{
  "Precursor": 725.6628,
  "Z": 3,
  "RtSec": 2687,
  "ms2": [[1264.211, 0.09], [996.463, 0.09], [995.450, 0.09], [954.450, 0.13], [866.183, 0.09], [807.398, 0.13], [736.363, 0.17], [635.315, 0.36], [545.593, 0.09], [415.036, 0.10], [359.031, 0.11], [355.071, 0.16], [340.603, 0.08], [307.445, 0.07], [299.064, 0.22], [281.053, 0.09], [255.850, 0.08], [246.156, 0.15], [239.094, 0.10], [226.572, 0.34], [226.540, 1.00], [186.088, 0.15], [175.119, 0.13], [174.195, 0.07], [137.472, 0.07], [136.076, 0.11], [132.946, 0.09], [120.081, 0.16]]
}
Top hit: GQTDQREQYDFATPYEAR (90%)
Chemical formula: C93H135N27O34 | Matched intensity: 32% | Backbone bonds with an ion: 6 of 17 | Protein match: Fe2OG dioxygenase domain-containing protein (FOMPIDRAFT_1046000, S8G3A3) | Position in protein: 93-110 | Order not shown by the fragments: G1-Q2, T3-F11, P14-E16
Labelled peaks: imm. F (120.08), imm. Y (136.08), y1 (175.12), b2 (186.09), y2 (246.16), y5 (635.32), y6 (736.36), y7 (807.40), y16++ (995.45)

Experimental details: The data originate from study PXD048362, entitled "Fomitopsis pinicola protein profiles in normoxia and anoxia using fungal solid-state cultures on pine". Biological source: Fomitopsis pinicola. The digestion used trypsin. The instrument was Orbitrap Exploris 480.